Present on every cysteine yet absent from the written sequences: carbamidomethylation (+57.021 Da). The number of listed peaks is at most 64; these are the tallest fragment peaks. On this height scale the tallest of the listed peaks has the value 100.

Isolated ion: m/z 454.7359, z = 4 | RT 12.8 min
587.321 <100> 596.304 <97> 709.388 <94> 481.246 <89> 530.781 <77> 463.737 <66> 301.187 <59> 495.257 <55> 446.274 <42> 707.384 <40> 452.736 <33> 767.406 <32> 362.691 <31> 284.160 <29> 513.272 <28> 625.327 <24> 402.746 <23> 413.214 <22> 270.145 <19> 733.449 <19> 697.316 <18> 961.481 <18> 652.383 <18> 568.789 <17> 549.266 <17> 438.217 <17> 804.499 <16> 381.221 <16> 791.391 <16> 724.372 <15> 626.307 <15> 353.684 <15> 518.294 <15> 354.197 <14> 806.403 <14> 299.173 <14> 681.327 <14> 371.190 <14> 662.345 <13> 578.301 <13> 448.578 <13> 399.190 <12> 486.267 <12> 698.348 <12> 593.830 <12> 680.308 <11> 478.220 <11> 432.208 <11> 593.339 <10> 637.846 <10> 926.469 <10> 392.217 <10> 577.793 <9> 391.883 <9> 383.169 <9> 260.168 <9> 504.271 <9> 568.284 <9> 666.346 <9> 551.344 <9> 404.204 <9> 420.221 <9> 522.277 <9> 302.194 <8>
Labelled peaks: 301.187 is y3 +PGK; 486.267 is y5 +GQ; 587.321 is y6 +T; 724.372 is y7 +H; 362.691 is y7(2+); 413.214 is y8(2+) +T; 926.469 is y9 +T; 463.737 is y9(2+); 513.272 is y10(2+) +V; 577.793 is y11(2+) +E; 568.284 is y16(3+); 662.345 is b6; 791.391 is b7 +E; 284.160 is y3-NH3; 353.684 is y7-H2O(2+); 404.204 is y8-H2O(2+); 504.271 is y10-H2O(2+); 568.789 is y11-H2O(2+); 626.307 is y12-H2O(2+)
Candidate: IKAAYDEVTTHTGQPGK, probability 99%
Modifications: none | Elemental formula: C79H126N22O27 | Calculated monoisotopic mass: 1814.9163 Da | Error: -1.0 ppm | Matched intensity: 32% | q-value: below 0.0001 | Species: Myxococcus xanthus | Neutral mass: 1814.914 Da | Stretches of unproven order: K2-D6, G13-Q14, P15-K17

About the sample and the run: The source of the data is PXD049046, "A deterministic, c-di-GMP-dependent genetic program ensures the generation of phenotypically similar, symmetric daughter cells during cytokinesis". The biological material was derived from Myxococcus xanthus. The proteins had been digested by trypsin. Fragmentation was carried out by HCD, with Orbitrap Exploris 480 as the instrument.